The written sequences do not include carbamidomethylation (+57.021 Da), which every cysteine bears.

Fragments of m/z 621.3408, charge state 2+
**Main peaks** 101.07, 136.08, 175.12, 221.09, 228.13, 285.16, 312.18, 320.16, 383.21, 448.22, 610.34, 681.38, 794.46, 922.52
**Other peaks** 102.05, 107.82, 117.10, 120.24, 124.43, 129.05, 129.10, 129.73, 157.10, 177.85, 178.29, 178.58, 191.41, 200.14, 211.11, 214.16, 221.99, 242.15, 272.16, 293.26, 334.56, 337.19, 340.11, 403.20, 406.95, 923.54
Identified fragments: 101.07 = imm Q, 129.10 = int(GV-CO), 136.08 = imm Y, 157.10 = int(GV), 175.12 = y1+, 200.14 = int(VQ-CO), 214.16 = int(QL-CO), 221.09 = b2+, 228.13 = int(VQ), 242.15 = int(QL), 285.16 = int(GVQ), 312.18 = y2+, 320.16 = b3+, 383.21 = y3+, 448.22 = b4+, 610.34 = y5+, 681.38 = y6+, 794.46 = y7+, 922.52 = y8+
Top candidate: YGVQLANIAHR - 99%
Precursor mass error: -0.5 ppm; Intensity explained: 80%; Backbone bonds with an ion: 8 of 10; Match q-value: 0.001; Precursor neutral mass: 1240.667 Da; Order not shown by the fragments: Y1-G2, N7-I8

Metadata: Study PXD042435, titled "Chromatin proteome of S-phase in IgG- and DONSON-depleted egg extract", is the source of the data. This one is from Xenopus laevis. Conditions of this sample: material: egg extract replicating chromatin; fraction: band 07. Proteolytic enzyme: trypsin. Acquisition instrument: Orbitrap Fusion Lumos.